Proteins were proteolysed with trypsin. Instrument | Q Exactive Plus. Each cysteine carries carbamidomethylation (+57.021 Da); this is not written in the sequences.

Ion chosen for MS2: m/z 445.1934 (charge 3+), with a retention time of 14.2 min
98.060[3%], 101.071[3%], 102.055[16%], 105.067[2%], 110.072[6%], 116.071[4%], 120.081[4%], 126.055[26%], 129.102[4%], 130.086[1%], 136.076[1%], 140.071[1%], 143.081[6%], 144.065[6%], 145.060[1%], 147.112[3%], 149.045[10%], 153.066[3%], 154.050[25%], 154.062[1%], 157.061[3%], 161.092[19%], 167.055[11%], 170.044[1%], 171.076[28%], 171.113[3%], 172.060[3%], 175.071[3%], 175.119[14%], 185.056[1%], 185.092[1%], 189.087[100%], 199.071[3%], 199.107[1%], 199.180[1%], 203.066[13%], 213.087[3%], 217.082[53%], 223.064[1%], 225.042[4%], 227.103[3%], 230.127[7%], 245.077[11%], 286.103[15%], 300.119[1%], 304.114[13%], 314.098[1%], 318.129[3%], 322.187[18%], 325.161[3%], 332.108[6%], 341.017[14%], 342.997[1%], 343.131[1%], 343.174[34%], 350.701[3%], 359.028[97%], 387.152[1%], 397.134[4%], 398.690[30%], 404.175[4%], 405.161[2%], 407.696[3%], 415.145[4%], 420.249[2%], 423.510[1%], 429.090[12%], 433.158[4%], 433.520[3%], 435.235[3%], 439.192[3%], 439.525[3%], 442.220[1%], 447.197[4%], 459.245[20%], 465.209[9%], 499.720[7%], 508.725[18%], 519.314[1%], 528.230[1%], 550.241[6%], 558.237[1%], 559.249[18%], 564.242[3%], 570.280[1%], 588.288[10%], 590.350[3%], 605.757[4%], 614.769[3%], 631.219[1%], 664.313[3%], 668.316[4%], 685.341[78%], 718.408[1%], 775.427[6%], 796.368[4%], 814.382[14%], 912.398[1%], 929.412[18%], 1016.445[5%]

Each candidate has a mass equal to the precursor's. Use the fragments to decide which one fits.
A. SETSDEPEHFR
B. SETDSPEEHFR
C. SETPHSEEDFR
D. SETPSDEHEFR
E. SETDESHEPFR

A, namely SETSDEPEHFR.

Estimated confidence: very high
Assigned peaks: 189.09 a2; 685.34 y5; 217.08 b2; 343.17 y5(2+); 398.69 y6-H2O(2+); 459.25 y3; 508.73 y8(2+); 559.25 y9(2+); 929.41 y7; 322.19 y2; 102.06 immonium E; 286.10 internal TSD-H2O; 814.38 y6; 175.12 y1; 304.11 internal TSD; 203.07 internal SD; 245.08 internal DE; 588.29 y4; 465.21 y7(2+); 499.72 y8-H2O(2+); 230.13 y3(2+); 550.24 y9-H2O(2+); 110.07 immonium H; 332.11 internal SDE; 1016.45 y8; 433.16 internal ETSD; 796.37 y6-H2O; 668.32 y5-NH3; 120.08 immonium F; 175.07 internal SD-CO; 407.70 y6(2+); 199.07 b2-H2O; 318.13 b3; 227.10 internal EP; 439.53 prec-H2O(3+) M+1; 439.19 prec-H2O(3+); 614.77 y10-H2O(2+); 405.16 b4; 199.11 internal EP-CO; 570.28 y4-H2O; 314.10 internal SDE-H2O; 631.22 b6-H2O; 185.06 internal SD-H2O; 300.12 b3-H2O; 442.22 y3-NH3; 387.15 b4-H2O